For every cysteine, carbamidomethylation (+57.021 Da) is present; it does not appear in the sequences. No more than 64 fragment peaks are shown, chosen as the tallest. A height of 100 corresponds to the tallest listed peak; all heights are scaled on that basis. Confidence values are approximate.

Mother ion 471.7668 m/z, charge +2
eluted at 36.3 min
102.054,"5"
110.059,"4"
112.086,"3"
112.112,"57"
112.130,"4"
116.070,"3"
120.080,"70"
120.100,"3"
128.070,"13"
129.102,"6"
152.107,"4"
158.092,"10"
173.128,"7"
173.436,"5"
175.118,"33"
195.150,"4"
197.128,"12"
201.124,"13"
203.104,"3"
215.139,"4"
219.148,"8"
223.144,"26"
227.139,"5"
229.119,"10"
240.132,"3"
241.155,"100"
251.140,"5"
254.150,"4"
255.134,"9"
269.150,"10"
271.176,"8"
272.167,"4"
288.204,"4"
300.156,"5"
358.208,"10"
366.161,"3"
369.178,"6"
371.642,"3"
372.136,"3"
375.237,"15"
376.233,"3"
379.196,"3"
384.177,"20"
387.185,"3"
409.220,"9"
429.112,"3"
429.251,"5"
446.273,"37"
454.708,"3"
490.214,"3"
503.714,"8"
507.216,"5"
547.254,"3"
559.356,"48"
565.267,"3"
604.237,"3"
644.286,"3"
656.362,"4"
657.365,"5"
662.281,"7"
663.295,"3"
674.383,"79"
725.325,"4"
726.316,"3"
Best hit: [Delta:H(2)C(2)]-ELDLASLR, probable, 85%
Modified residues: an acetaldehyde adduct on the N-terminus; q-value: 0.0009; From protein: Retinol dehydrogenase 14 (Rdh14, Q9ERI6); Location: 111-118; Species: Mus musculus; Observed mass: 941.519 Da
Explained peaks: [(102.054, "imm. E"), (112.086, "imm. R-NH3"), (128.070, "a1"), (158.092, "y1-NH3"), (173.128, "int SL-CO"), (175.118, "y1"), (201.124, "int SL"), (229.119, "int LD"), (241.155, "a2"), (251.140, "b2-H2O"), (269.150, "b2"), (271.176, "y2-NH3"), (288.204, "y2"), (300.156, "int DLA"), (358.208, "y3-NH3"), (366.161, "b3-H2O"), (375.237, "y3"), (384.177, "b3"), (387.185, "int DLAS"), (429.251, "y4-NH3"), (446.273, "y4"), (559.356, "y5"), (657.365, "y6-NH3"), (674.383, "y6")]

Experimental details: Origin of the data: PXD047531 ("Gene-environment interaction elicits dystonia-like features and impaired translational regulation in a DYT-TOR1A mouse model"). Material from Mus musculus was analysed. Conditions of this sample: material: cerebral cortex; treatment: naive (no nerve injury); fraction: 5. Protein digestion was performed with trypsin. Spectra were recorded on Orbitrap Fusion using HCD fragmentation.